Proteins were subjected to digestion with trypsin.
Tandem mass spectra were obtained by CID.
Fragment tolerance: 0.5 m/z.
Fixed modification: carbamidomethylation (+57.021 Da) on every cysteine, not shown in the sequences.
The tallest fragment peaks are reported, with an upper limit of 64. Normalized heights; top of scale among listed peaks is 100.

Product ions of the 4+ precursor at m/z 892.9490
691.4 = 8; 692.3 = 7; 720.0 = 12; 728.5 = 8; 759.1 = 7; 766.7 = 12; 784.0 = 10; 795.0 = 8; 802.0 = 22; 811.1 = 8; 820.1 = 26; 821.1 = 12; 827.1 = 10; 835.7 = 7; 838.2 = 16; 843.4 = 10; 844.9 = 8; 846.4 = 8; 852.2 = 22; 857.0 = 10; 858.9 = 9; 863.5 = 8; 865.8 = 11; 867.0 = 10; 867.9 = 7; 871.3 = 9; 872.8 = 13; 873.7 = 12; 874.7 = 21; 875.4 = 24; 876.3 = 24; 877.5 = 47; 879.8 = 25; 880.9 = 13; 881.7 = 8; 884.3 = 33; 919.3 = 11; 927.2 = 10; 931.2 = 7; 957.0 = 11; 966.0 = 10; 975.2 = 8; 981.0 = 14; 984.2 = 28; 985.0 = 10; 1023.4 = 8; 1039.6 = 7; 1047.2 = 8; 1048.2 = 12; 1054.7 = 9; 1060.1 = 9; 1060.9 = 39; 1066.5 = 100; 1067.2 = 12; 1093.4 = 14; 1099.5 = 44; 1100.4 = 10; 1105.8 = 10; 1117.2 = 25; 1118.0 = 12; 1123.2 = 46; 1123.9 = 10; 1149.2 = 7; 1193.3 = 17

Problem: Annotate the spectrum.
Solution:
mz,ion
927.2,y17++
984.2,y18++
1105.8,y20++
1149.2,y21++
1099.5,y31+++
1123.2,y32+++
802.0,b16++
858.9,b17++
966.0,b19++
1039.6,y19-H2O++
1066.5,b21++ or y30+++

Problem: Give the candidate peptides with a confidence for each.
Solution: TTAVGAEIAHSFSSNENTITVGTQHELDPLTTVK (99%)

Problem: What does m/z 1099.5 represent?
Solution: The peak at m/z 1099.5 belongs to y31+++, i.e. the last 31 residues (VGAEIAHSFSSNENTITVGTQHELDPLTTVK), charge 3+.

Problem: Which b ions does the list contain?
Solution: b16, b17 and b19.